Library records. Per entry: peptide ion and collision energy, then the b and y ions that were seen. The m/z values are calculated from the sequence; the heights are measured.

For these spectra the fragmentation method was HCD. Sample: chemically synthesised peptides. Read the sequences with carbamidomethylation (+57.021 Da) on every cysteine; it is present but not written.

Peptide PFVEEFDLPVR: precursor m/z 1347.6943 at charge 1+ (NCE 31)
484.324;100[y(4)] 864.377;19[b(7)] 371.240;17[y(3)] 875.462;15[y(7)] 602.282;9[b(5)] 746.420;8[y(6)] 175.119;7[y(1)] 473.239;6[b(4)] 344.197;5[b(3)] 977.461;5[b(8)]
245.128;4[b(2)] 749.350;4[b(6)]

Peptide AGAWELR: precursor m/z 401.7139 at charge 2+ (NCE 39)
288.203;100[y(2)] 417.246;77[y(3)] 175.119;63[y(1)] 603.325;63[y(4)] 129.066;49[b(2)] 731.383;31[y(6)] 674.362;19[y(5)] 200.103;5[b(3)] 302.166;2[y(4) 2+]

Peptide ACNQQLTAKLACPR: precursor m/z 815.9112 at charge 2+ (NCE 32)
815.456;100[y(7)] 916.503;91[y(8)] 1029.587;67[y(9)] 1157.646;44[y(10)] 616.324;43[y(5)] 503.239;33[y(4)] 700.377;31[y(12) 2+] 232.075;30[b(2)] 744.419;30[y(6)] 474.177;20[b(4)]
272.172;19[y(2)] 432.202;19[y(3)] 602.235;17[b(5)] 780.393;13[y(13) 2+] 1285.704;11[y(11)] 715.319;9[b(6)] 1128.583;9[b(10)] 1399.747;9[y(12)] 346.118;6[b(3)] 175.119;4[y(1)]
579.327;4[y(10) 2+] 600.314;4[b(11) 2+] 887.404;4[b(8)]

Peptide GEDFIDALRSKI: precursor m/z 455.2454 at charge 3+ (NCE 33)
802.478;100[y(7)] 187.071;48[b(2)] 687.451;35[y(6)] 458.285;30[y(8) 2+] 915.562;29[y(8)] 401.743;25[y(7) 2+] 589.332;15[y(10) 2+] 616.414;14[y(5)] 302.098;13[b(3)] 531.819;10[y(9) 2+]
132.102;8[y(1)] 344.229;8[y(6) 2+] 503.330;8[y(4)] 260.197;2[y(2)] 308.711;2[y(5) 2+] 347.229;2[y(3)] 449.167;2[b(4)] 562.251;2[b(5)]

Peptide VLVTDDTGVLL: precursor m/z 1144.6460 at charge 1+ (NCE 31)
801.399;100[b(8)] 213.160;77[b(2)] 312.228;32[b(3)] 900.467;28[b(9)] 643.330;19[b(6)] 528.303;17[b(5)] 744.377;16[b(7)] 413.276;15[b(4)] 245.186;10[y(2)] 1013.551;4[b(10)]

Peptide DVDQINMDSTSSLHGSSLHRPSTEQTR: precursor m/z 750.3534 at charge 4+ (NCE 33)
728.369;100[y(13) 2+] 796.898;88[y(14) 2+] 853.440;68[y(15) 2+] 1092.025;68[y(20) 2+] 175.119;65[y(1)] 215.103;56[b(2)] 1034.512;47[y(19) 2+] 818.400;44[y(7)] 896.956;41[y(16) 2+] 940.472;41[y(17) 2+]
810.047;32[y(22) 3+] 330.130;29[b(3)] 458.188;29[b(4)] 990.996;26[y(18) 2+] 690.010;24[y(19) 3+] 1157.546;24[y(21) 2+] 1214.567;24[y(22) 2+] 772.033;21[y(21) 3+] 571.272;18[b(5)] 627.317;18[y(17) 3+]
699.858;15[y(12) 2+] 656.342;12[y(11) 2+] 661.000;12[y(18) 3+] 760.022;9[b(21) 3+]